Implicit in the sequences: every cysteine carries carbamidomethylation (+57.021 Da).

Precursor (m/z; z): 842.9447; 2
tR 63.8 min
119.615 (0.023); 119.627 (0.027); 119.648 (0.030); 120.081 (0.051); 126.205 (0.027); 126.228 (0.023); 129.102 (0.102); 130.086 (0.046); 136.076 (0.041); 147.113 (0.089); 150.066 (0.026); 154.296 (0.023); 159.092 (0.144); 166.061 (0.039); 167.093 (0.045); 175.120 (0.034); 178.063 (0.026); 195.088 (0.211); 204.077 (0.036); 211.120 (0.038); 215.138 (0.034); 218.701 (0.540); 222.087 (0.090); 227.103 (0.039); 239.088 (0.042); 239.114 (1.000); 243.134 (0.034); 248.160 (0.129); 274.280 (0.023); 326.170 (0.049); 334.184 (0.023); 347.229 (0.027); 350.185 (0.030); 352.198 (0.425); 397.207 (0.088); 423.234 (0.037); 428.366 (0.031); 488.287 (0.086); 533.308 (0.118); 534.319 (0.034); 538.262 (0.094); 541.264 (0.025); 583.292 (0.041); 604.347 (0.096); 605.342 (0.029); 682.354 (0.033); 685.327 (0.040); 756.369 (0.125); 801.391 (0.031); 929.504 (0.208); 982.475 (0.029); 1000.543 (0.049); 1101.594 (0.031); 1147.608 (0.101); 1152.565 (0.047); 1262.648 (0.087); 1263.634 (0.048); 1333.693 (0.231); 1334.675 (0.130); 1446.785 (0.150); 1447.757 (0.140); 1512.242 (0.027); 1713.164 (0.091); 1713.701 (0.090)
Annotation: 120.081: imm F, 129.102: y1-18, 130.086: y1-17, 147.113: y1, 159.092: imm W, 211.120: a2, 227.103: internal PE, 239.114: b2, 248.160: y2, 326.170: internal PEV, 334.184: b3-18, 347.229: y3, 352.198: b3, 397.207: internal APEV, 423.234: b4, 533.308: y4, 538.262: b5, 541.264: b10^2, 604.347: y5, 682.354: internal PEVAWV, 685.327: b6, 756.369: b7, 929.504: y8, 982.475: b9, 1000.543: y9, 1147.608: y10, 1152.565: b11, 1262.648: y11, 1333.693: y12, 1446.785: y13
Possible sequences:
1) THIADFAPEVAWVTK (confidence 90%)
PTMs: none | Molecular formula: C79H117N19O22 | Theoretical neutral mass: 1683.8621 Da | Precursor error: +7.6 ppm | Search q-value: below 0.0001 | Precursor neutral mass: 1683.875 Da

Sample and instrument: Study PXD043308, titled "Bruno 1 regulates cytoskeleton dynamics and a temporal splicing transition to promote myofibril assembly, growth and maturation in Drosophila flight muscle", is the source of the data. Sample: Drosophila melanogaster. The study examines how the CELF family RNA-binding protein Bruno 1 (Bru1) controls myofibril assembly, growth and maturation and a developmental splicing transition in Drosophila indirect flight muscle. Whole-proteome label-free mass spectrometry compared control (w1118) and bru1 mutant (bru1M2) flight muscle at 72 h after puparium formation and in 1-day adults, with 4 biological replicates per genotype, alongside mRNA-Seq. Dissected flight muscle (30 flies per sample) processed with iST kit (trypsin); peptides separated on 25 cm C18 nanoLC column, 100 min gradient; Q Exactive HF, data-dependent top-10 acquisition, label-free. Digestion protease: trypsin. Mass spectrometer: Q Exactive HF. Fragmentation method: HCD.